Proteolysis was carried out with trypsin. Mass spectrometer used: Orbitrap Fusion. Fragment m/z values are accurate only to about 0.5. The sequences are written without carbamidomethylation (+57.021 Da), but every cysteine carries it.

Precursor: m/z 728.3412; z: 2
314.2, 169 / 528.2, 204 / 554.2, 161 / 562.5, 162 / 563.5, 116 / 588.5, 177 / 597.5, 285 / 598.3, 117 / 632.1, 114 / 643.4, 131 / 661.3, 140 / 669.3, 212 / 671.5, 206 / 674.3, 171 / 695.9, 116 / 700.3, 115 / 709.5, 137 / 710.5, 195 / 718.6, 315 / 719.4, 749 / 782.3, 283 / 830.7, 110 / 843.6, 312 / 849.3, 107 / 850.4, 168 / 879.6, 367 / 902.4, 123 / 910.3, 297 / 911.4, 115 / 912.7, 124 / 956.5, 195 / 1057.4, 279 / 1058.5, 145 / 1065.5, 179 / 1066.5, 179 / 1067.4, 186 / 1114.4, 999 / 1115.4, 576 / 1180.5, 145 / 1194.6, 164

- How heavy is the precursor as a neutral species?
  1454.668 Da, calculated as (m/z − 1.00728) × 2.

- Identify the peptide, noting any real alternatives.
    GGGGIGFQLDYDEK (0.99)

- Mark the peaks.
  554.2 y4, 669.3 y5, 782.3 y6, 910.3 y7, 1057.4 y8, 1114.4 y9, 671.5 y12^2, 674.3 b8, 902.4 b10, 1065.5 b11, 1180.5 b12, 528.2 b7-H2O, 314.2 a5, 719.4 p-H2O^2, 911.4 y7+i, 1058.5 y8+i, 1115.4 y9+i

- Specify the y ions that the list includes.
  y4, y5, y6, y7, y8, y9 and y12.